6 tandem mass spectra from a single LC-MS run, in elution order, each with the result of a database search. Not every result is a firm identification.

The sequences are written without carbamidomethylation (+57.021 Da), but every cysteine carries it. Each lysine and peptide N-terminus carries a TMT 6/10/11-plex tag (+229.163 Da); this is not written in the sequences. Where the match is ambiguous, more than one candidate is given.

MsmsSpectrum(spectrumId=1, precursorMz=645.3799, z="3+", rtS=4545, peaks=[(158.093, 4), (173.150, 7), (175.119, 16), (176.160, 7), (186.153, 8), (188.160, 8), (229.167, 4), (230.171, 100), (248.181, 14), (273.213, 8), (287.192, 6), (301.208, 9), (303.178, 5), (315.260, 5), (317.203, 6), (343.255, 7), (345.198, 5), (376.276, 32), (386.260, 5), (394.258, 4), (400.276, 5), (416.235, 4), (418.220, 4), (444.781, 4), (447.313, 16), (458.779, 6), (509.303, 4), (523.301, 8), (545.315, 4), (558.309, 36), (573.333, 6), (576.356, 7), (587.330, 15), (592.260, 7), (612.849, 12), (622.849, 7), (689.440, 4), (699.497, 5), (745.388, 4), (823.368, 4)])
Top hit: AKEEEQALEAK at M+1
How sure: 0.99
Molecular formula: C76[13C]12H148N17[15N]3O27 | Share of listed intensity explained: 51% | Measured neutral mass: 1933.118 Da (M+1 peak)
Fragment assignments: tag ion = 230.17, y1 = 376.28, y2 = 447.31, b6++ = 587.33, b1 = 301.21, b5++ = 523.30, a1 = 273.21, y3 = 576.36, b7++ = 622.85, b4++ = 458.78, b3++ = 394.26, y4 = 689.44

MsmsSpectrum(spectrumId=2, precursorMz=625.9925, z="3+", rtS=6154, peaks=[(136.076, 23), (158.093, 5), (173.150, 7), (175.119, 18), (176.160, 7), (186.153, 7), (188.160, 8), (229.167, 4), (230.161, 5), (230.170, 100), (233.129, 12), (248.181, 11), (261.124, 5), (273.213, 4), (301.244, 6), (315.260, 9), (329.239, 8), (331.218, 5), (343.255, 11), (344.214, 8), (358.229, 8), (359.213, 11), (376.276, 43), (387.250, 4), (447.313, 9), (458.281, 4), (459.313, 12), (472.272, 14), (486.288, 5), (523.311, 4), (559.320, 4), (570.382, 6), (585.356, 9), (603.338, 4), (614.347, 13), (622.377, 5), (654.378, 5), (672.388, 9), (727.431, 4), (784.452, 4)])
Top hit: QQQLGM(ox)GADAAAEALR at M+1
How sure: 0.80
Runners-up: anything else (confidence 0.20)
Measured neutral mass: 1874.956 Da (M+1 peak)
Fragment assignments: tag ion = 230.17, y1 = 175.12, b3 = 614.35, b1 = 358.23, b2 = 486.29, y1-NH3 = 158.09, y5 = 559.32, b5 = 784.45, b4 = 727.43

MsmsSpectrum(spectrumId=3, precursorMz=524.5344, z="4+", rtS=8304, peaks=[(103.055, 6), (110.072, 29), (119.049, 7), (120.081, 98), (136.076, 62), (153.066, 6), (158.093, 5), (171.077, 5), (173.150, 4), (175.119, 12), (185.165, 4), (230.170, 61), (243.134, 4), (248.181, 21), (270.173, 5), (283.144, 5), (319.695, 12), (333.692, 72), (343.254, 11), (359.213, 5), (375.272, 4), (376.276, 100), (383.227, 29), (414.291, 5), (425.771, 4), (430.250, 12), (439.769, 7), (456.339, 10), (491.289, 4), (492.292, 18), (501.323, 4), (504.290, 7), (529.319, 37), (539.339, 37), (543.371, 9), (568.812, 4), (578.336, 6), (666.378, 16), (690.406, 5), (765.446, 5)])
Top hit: EAVHVIEETN(deam)GFYK
How sure: 0.90
Molecular formula: C90[13C]8H149N19[15N]2O29 | Share of listed intensity explained: 79% | Measured neutral mass: 2094.108 Da
Fragment assignments: y1 = 376.28, imm. F = 120.08, b4++ = 333.69, imm. Y = 136.08, tag ion = 230.17, y2 = 539.34, b3 = 529.32, b5++ = 383.23, imm. H = 110.07, b4 = 666.38, b2 = 430.25, b6++ = 439.77, b7++ = 504.29, b5 = 765.45, y2++ = 270.17, b1 = 359.21, internal-IE = 243.13, b8++ = 568.81, a3 = 501.32

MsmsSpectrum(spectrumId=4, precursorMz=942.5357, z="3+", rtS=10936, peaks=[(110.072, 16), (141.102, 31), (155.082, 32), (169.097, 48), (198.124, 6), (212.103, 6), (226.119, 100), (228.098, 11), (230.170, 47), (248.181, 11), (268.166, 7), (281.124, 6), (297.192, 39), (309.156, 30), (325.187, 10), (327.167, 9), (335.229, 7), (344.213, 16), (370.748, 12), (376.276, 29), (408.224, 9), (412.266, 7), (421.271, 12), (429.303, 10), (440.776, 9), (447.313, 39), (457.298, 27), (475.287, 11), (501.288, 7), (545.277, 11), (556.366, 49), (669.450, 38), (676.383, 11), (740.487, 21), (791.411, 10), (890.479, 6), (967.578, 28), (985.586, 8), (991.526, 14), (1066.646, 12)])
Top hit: NIVIATGSVPAGVPGATVTVDNDAK at M+1
How sure: 0.99
Molecular formula: C118[13C]8H212N30[15N]2O40 | Share of listed intensity explained: 61% | From protein: Dihydrolipoyl dehydrogenase (DLD1, R1FEK3) | Protein's organism: Emiliania huxleyi | Measured neutral mass: 2824.585 Da (M+1 peak)
Fragment assignments: internal-PAG = 226.12, b3 = 556.37, tag ion = 230.17, y2 = 447.31, b4 = 669.45, y1 = 376.28, b8-H2O = 967.58, b2 = 457.30, b5 = 740.49, b1 = 344.21, y7 = 991.53, b9-H2O = 1066.65, y4 = 676.38, y5 = 791.41, internal-VPAG = 325.19, a2 = 429.30, internal-PGAT = 327.17, b8 = 985.59, internal-VPA = 268.17, y6 = 890.48

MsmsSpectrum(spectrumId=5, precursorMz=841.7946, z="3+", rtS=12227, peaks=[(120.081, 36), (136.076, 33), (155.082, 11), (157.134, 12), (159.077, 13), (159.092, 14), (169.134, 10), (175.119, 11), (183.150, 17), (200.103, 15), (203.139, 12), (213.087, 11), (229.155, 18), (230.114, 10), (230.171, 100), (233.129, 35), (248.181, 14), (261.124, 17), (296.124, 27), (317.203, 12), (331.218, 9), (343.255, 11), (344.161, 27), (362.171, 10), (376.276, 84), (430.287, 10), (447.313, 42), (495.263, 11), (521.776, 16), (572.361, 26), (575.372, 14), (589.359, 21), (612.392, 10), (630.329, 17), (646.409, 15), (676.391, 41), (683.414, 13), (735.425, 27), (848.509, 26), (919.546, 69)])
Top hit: M(ox)VLSPDTAQALFVEEAQAK at M+1
How sure: 0.90
Molecular formula: C106[13C]8H186N24[15N]2O35S | Share of listed intensity explained: 40% | Measured neutral mass: 2522.362 Da (M+1 peak)
Fragment assignments: tag ion = 230.17, y1 = 376.28, y2 = 447.31, b4 = 676.39, imm. F = 120.08, b3 = 589.36, y4 = 646.41, y3 = 575.37, y2-NH3 = 430.29, b4-CH4SO = 612.39

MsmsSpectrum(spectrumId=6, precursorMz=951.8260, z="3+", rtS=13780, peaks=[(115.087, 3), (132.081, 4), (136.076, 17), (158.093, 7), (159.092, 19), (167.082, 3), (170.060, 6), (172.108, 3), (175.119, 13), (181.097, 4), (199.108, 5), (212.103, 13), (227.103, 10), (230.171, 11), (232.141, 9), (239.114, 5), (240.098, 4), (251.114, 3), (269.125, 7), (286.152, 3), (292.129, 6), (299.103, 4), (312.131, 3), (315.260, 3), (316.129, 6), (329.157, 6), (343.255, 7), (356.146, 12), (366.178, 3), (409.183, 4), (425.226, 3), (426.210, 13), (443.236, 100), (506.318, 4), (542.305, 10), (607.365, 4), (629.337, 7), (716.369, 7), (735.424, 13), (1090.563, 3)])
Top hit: LYTQPEEVWEVYQQLSSVPNGR at M+2
How sure: 0.99
Molecular formula: C126[13C]4H196N31[15N]O40 | Share of listed intensity explained: 86% | Measured neutral mass: 2852.456 Da (M+2 peak)
Fragment assignments: y4 = 443.24, imm. W = 159.09, imm. Y = 136.08, y4-NH3 = 426.21, y1 = 175.12, internal-PN = 212.10, b4 = 735.42, internal-PEE = 356.15, tag ion = 230.17, y5 = 542.31, internal-PE = 227.10, y2 = 232.14, y6 = 629.34, y7 = 716.37, internal-PNG = 269.13, b1 = 343.26, y1-NH3 = 158.09, internal-YQ = 292.13, internal-WE = 316.13, y3-NH3 = 329.16, internal-PE-CO = 199.11, b2 = 506.32, b3 = 607.37, b7 = 1090.56, y4-H2O = 425.23, a1 = 315.26

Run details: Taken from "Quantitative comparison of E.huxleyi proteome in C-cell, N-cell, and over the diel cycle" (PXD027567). The origin of the sample is Emiliania huxleyi. Protein digestion was performed with trypsin. Fragmentation by HCD; spectra measured on Q Exactive HF.